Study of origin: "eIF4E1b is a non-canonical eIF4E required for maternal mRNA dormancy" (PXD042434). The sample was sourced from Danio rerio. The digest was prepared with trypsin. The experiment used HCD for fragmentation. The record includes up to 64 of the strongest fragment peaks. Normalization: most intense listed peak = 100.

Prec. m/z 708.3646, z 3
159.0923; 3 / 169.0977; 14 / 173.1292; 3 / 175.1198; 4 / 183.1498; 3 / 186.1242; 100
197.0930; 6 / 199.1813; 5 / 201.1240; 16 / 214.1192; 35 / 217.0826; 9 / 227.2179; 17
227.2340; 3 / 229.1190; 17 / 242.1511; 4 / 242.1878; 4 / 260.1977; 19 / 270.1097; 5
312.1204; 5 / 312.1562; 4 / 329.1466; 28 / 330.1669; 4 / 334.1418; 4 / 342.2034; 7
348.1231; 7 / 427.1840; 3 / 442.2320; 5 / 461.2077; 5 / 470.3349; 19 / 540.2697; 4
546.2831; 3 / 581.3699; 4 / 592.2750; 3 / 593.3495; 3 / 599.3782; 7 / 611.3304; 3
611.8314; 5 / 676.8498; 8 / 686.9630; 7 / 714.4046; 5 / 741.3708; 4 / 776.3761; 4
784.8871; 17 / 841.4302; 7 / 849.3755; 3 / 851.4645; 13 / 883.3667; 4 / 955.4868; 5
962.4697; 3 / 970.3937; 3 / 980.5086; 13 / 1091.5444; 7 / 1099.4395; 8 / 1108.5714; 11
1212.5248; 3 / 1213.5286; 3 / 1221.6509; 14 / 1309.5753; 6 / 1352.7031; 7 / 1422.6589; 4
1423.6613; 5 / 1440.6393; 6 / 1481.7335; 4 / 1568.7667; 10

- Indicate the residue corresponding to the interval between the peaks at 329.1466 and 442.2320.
  The observed gap, 113.0854, agrees with the residue mass of leucine or isoleucine (L/I), 113.0841.

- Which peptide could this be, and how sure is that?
  - NVDLLSEMLQEHDEPILK, 0.99

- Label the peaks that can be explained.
  a2 (186.1242); b2 (214.1192); b3 (329.1466); y4 (470.3349); y2 (260.1977); internal DL (229.1190); y13++ (784.8871); internal LS (201.1240); y10 (1221.6509); y7 (851.4645); y8 (980.5086); y9 (1108.5714); y13 (1568.7667); internal SE (217.0826); y11++ (676.8498); y14++ (841.4302); internal DLL (342.2034); y11 (1352.7031); y5 (599.3782); internal SEM (348.1231); y9-NH3 (1091.5444); b2-NH3 (197.0930); y6 (714.4046); b4 (442.2320); b3-NH3 (312.1204); y16++ (955.4868); internal LSEM (461.2077); y12++ (741.3708); y13-NH3++ (776.3761); internal LSE (330.1669); y12 (1481.7335); internal LQ (242.1511); y5-H2O (581.3699); internal LSE-H2O (312.1562); y2-H2O (242.1878); internal LS-CO (173.1292); y10++ (611.3304)